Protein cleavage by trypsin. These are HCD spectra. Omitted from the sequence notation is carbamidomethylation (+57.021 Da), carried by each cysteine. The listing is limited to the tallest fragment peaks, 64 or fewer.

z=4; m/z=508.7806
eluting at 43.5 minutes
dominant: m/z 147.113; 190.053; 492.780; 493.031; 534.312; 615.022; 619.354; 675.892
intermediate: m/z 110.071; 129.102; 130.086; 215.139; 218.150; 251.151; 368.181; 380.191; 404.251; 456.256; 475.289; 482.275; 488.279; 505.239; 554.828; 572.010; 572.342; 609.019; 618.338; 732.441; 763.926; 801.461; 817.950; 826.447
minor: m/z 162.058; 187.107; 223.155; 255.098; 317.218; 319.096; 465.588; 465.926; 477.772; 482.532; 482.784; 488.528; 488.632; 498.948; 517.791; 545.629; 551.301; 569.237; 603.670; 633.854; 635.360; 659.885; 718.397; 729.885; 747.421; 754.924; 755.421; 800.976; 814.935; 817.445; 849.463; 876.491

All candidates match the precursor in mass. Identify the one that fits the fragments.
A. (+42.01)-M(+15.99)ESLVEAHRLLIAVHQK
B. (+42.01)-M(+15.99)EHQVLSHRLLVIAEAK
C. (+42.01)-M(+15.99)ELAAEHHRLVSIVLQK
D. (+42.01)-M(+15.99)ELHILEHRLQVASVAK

It is D, (+42.01)-M(+15.99)ELHILEHRLQVASVAK. Matched b and y ions: 5 for A, 6 for B, 7 for C and 19 for D.

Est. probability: 0.99
Peaks accounted for: y1 = 147.113; y2 = 218.150; y3 = 317.218; y4 = 404.251; y5 = 475.289; y10^2 = 554.828; y11^2 = 619.354; y12^2 = 675.892; y13^2 = 732.441; y13^3 = 488.632; y14^2 = 800.976; y14^3 = 534.312; y15^3 = 572.010; y16^3 = 615.022; b1 = 190.053; b2 = 319.096; b4 = 569.237; b11^2 = 729.885; b13^2 = 814.935; y1-18 = 129.102; y1-17 = 130.086; b2-64 = 255.098; b3-64 = 368.181; b4-64 = 505.239; a1 = 162.058; precursor-64^4 = 492.780; int. SV = 187.107; int. LH-28 = 223.155; int. LH = 251.151; int. ELH = 380.191; H immonium = 110.071; precursor-64^4 iso1 = 493.031; y15^3 iso1 = 572.342